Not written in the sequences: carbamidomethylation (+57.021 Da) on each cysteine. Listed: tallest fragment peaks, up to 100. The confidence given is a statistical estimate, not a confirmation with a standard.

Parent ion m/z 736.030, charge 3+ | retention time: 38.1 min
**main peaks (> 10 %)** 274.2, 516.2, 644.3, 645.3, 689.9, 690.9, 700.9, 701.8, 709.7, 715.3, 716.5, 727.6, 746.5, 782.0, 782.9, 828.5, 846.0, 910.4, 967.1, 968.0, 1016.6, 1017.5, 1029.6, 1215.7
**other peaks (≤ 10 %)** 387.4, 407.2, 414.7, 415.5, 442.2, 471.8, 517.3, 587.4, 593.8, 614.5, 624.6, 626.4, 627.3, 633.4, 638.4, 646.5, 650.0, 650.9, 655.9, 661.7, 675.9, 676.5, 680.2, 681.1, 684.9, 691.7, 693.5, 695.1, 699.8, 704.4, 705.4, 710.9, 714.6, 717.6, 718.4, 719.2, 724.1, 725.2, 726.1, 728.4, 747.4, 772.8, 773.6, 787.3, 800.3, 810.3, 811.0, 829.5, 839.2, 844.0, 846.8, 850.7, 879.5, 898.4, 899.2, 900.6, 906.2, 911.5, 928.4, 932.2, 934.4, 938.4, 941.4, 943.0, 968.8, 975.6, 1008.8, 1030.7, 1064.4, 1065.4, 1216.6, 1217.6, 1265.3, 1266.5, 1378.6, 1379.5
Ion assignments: 274.2 y2 | 387.4 y3 | 516.2 y4 | 587.4 y5 | 644.3 y6 | 715.3 y7 | 828.5 y8 | 414.7 y8++ | 407.2 b3 | 1064.4 b9 | 1378.6 b12 | 689.9 b12++ | 746.5 b13++ | 782.0 b14++ | 810.3 b15++ | 846.0 b16++ | 910.4 b17++ | 967.1 b18++ | 1016.6 b19++ | 626.4 y6-H2O | 517.3 y4 13C | 645.3 y6 13C | 716.5 y7 13C | 829.5 y8 13C | 1379.5 b12 13C
Putative peptide: MQFGGNDQWSNIIAGAELVR
Match probability: 99%
PTMs: none
Formula: C96H148N28O30S
Monoisotopic mass: 2205.0637 Da
Bonds covered: 10 of 19
Organism: Eubacterium limosum
Neutral mass: 2205.068 Da
Residues the ladder does not order: M1-F3, G4-W9, S10-I12

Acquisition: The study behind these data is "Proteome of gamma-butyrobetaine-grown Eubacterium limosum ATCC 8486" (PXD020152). Sample from Eubacterium limosum. Protease for the digest: trypsin. The peptides were measured on Orbitrap Fusion. Fragment tolerance: 0.5 m/z.